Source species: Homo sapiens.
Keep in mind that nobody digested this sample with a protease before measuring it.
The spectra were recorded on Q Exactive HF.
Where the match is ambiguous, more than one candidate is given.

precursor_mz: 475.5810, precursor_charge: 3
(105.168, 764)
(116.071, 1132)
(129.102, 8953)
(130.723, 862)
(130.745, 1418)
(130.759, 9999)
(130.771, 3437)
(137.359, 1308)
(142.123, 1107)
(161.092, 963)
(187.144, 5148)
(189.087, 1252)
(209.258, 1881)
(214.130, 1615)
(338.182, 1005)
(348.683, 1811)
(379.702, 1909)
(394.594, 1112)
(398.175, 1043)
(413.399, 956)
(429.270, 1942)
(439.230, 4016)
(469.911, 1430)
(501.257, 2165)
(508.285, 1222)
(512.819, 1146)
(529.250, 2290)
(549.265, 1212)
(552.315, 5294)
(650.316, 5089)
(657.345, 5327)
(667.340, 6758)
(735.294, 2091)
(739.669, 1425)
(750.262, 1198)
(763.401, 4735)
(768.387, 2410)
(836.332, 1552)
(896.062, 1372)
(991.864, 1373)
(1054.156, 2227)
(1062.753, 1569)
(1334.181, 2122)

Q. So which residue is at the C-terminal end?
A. Arginine, symbol R.

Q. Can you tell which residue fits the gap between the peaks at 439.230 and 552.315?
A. The match is leucine or isoleucine (L/I): gap 113.085, residue mass 113.084.

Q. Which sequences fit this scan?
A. GRWEKTDLTYR
Assignment confidence: near certain

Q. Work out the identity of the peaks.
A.
y2: 338.182
y3: 439.230
y4: 552.315
y5: 667.340
y6: 768.387
b2: 214.130
b4: 529.250
b5: 657.345
b6^2: 379.702
y5-NH3: 650.316
a4: 501.257
p-NH3^3: 469.911

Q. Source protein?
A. Stromelysin-3 (MMP11, P24347), residues 103 to 113.

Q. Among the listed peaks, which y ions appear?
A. y2, y3, y4, y5 and y6.

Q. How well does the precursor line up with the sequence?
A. Referenced to the computed m/z of 475.5809, the error is +0.3 ppm.